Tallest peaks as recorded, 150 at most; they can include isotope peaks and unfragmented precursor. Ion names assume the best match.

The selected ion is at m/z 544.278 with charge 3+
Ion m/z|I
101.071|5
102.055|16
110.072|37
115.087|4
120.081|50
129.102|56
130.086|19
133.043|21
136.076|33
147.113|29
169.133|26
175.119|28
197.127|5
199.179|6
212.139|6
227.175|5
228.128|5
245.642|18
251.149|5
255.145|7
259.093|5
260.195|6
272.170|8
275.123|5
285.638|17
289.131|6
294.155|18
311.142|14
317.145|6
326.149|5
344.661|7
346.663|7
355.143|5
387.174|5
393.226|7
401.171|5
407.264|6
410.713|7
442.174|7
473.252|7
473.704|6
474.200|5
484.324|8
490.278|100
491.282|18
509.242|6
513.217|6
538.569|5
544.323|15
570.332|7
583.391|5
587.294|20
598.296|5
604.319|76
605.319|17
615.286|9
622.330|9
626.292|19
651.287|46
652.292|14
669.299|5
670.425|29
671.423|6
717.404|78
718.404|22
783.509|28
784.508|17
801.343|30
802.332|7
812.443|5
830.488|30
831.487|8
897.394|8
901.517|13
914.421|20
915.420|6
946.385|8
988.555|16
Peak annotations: 175.119: y1 +R, 393.226: y3 +FA, 490.278: y4 +P, 245.642: y4^2, 604.319: y5 +N, 717.404: y6 +L, 830.488: y7 +L, 901.517: y8 +A, 988.555: y9 +S, 289.131: b2 +C[Carbamidomethyl]K, 801.343: b7, 401.171: b7^2, 914.421: b8 +L, 473.252: y4-NH3, 587.294: y5-NH3, 897.394: b8-NH3, 133.043: a1, 199.179: internal LL-CO, 227.175: internal LL, 355.143: internal PPC[Carbamidomethyl], 442.174: internal PPC[Carbamidomethyl]S, 626.292: internal PPC[Carbamidomethyl]SAL, 120.081: Imm-F, 491.282: y4 13C, 605.319: y5 13C, 718.404: y6 13C, 831.487: y7 13C, 915.420: b8 13C
Sequence: C[Carbamidomethyl]KPPC[Carbamidomethyl]SALLNPFAR (almost certain)
Modified residues: carbamidomethylation on C1 and carbamidomethylation on C5
Formula: C71H115N21O19S2
Intensity explained: 51%

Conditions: Proteins were subjected to digestion with trypsin. The instrument used was Q Exactive.